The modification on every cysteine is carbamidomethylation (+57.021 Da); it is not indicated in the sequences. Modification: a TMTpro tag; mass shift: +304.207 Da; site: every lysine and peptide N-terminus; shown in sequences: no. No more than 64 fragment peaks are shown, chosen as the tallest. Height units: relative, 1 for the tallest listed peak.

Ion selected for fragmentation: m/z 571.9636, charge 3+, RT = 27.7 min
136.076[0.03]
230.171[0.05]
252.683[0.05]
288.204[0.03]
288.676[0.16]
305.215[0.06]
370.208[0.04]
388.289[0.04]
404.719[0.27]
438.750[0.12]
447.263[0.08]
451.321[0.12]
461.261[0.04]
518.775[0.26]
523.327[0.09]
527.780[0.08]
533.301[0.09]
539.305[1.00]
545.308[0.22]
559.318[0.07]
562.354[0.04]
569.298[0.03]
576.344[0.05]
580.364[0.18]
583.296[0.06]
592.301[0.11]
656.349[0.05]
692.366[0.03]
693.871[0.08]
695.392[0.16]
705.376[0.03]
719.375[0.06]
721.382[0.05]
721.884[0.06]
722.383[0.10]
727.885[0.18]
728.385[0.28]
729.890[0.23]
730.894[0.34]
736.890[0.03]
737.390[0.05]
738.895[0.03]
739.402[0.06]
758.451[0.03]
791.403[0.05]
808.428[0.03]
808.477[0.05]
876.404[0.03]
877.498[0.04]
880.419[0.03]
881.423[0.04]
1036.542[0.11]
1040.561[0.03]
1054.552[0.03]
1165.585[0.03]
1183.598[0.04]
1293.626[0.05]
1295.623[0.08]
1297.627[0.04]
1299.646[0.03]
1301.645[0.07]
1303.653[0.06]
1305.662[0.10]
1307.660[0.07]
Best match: RDYS[Phospho]IDEK [0.99]
Modifications: phosphorylation on S4
Molecular formula: C59[13C]14H119N14[15N]4O26P
Calculated monoisotopic mass: 1712.8632 Da
Bond coverage: 6 of 7
Source protein: Voltage-dependent calcium channel beta subunit-associated regulatory protein (Cbarp, Q66L44)
Residues: 534-541
Fragment assignments:
* 539.305 = parent-H3PO4 3+
* 404.719 = b4-H3PO4 2+
* 518.775 = b6-H3PO4 2+
* 580.364 = y2
* 695.392 = y3
* 288.676 = b2 2+
* 451.321 = y1
* 1036.542 = b6-H3PO4
* 722.383 = b3-NH3
* 559.318 = b2-NH3
* 305.215 = cleaved tag
* 583.296 = b7-H3PO4 2+
* 739.402 = b3
* 576.344 = b2
* 808.477 = y4
* 461.261 = b5-H3PO4 2+
* 562.354 = y2-H2O
* 370.208 = b3 2+
* 877.498 = y5-H3PO4
* 808.428 = b4-H3PO4
* 1165.585 = b7-H3PO4
* 1040.561 = y6-H3PO4
* 136.076 = Y immonium

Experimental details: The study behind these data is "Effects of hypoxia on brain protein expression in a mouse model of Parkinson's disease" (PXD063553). Species of origin: Mus musculus. Conditions of this sample: strain: C57BL/6J; material: substantia nigra; extract: phosphopeptide enrichment (Fe-NTA); method: TMTpro multiplex, Orbitrap LC-MS/MS; mixed conditions: alpha-synuclein monomer or preformed fibril injection, normoxia (21% oxygen) or hypoxia (11% oxygen). Proteins were subjected to digestion with trypsin. Fragmentation was carried out by HCD.